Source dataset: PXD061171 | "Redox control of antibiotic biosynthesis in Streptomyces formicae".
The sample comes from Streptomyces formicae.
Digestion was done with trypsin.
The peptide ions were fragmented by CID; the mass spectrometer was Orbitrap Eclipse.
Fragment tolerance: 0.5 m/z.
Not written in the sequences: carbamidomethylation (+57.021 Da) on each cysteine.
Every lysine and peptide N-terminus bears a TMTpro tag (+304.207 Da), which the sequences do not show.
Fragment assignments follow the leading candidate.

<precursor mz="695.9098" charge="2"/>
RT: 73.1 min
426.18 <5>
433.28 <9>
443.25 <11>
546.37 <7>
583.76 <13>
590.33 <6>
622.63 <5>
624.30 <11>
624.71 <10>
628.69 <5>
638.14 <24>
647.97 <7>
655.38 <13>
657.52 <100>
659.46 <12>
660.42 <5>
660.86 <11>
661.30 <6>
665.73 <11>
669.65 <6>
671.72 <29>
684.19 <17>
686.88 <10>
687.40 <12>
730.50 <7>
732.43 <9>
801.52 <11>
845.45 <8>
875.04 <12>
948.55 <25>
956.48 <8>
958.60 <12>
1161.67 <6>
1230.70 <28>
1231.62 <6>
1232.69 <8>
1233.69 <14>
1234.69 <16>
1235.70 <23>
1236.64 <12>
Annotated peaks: 426.18 = y4-NH3, 433.28 = b1, 443.25 = y4, 546.37 = b2, 590.33 = y5, 659.46 = b3, 660.42 = b3 13C, 661.30 = y6, 686.88 = precursor-H2O(2+), 730.50 = b4, 732.43 = y7, 801.52 = b5, 845.45 = y8, 948.55 = b6, 958.60 = y9
Ranking:
#1 QLLAAFPGNR [99%]
Mods: only the fixed ones
Mass error: -0.2 ppm
Explained intensity: 26%
Backbone bonds with an ion: 6 of 9
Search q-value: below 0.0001
Source protein: NACHT domain-containing protein (KY5_7611, A0A291QLQ7)
Residues: 366-375
Measured neutral mass: 1389.805 Da
Residues whose order the peaks leave open: P7-R10